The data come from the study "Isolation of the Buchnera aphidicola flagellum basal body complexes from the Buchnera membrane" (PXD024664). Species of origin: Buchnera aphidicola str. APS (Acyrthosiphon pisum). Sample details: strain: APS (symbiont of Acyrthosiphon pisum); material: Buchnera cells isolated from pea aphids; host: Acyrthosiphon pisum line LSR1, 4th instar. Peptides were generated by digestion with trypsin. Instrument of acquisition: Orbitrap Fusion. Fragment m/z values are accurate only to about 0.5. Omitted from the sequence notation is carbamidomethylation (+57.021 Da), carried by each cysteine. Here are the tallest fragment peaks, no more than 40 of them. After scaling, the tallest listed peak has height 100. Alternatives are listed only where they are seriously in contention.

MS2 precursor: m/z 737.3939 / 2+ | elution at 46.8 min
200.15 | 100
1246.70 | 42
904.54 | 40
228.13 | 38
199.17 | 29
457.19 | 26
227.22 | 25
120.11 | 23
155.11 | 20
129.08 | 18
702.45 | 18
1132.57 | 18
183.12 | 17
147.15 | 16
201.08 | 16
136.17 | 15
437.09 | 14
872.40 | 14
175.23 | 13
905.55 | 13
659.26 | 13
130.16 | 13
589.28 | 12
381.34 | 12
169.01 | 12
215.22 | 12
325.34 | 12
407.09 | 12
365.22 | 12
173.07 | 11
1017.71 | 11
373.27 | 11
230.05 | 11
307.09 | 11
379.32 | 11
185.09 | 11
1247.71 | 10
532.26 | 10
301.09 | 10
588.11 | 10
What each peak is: y1 at 147.15; y3 at 373.27; y5 at 589.28; y6 at 702.45; y8 at 904.54; y9 at 1017.71; y10 at 1132.57; y11 at 1246.70; b2 at 228.13; b4 at 457.19; y1-18 at 129.08; a2 at 200.15; y8 isotope at 905.55; y11 isotope at 1247.71
Possible sequences: {"NINDISDISELLK": "very high"}
Mods: none
Elemental formula: C63H108N16O24
Mass error: +0.7 ppm
Protein: Inorganic pyrophosphatase (ppa, P57190)
Location: 120-132
Order taken from the database: N1-I2, S6-D7, S9-E10